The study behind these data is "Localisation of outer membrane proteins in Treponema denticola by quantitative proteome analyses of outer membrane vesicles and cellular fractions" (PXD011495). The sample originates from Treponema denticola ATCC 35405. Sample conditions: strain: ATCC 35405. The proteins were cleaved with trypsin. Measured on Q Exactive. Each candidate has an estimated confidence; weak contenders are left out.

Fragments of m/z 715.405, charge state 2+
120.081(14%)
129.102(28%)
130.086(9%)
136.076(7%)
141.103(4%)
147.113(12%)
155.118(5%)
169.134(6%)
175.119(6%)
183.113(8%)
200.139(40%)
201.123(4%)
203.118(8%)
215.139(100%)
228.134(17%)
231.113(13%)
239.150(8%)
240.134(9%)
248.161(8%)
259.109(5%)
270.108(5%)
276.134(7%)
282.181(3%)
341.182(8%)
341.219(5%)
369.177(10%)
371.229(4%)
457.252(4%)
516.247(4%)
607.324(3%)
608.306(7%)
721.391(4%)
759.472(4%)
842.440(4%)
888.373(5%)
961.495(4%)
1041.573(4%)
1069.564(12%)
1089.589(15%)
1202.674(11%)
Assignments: y1 at 147.113, y2 at 248.161, y6 at 759.472, y9 at 1089.589, y10 at 1202.674, b2 at 228.134, b3 at 341.219, b9 at 1069.564, y1-H2O at 129.102, y1-NH3 at 130.086, a2 at 200.139, a9 at 1041.573
Peptide matches:
1) NLINTDRIEITK: 99%
PTMs: none
Chemical formula: C61H108N18O21
Calculated mass: 1428.7936 Da
Bond coverage: 6 of 11
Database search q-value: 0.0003
Source protein: DUF306 domain-containing protein (TDE_0649, Q73PZ5)
Observed mass: 1428.795 Da
Order not shown by the fragments: N1-L2, N4-D6, R7-E9